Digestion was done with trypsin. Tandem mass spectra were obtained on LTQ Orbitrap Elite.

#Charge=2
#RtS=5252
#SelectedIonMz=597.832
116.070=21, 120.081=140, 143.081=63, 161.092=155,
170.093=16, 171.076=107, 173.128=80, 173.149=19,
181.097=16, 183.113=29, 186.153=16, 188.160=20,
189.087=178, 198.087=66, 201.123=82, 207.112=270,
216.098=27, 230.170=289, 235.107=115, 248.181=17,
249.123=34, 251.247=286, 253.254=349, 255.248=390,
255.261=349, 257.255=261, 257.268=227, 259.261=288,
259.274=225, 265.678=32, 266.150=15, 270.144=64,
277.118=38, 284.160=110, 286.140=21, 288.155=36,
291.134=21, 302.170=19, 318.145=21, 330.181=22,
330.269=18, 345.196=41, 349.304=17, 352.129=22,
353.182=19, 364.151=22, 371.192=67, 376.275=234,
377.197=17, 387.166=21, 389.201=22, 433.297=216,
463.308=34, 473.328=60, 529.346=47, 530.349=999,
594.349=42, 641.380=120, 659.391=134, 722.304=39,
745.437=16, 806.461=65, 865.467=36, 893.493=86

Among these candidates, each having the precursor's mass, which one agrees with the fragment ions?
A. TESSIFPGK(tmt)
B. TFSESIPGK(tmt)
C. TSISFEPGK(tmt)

Candidate C, TSISFEPGK(tmt).

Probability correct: 0.99
Peak identities: 530.349 [y3] | 230.170 [intact tag] | 376.275 [y1] | 433.297 [y2] | 189.087 [b2] | 161.092 [a2] | 120.081 [imm(F)] | 659.391 [y4] | 641.380 [y4-H2O] | 284.160 [b3-H2O] | 171.076 [b2-H2O] | 893.493 [y6] | 371.192 [b4-H2O] | 806.461 [y5] | 270.144 [SIS-H2O internal] | 288.155 [SIS internal] | 364.151 [SFE internal] | 389.201 [b4] | 302.170 [b3]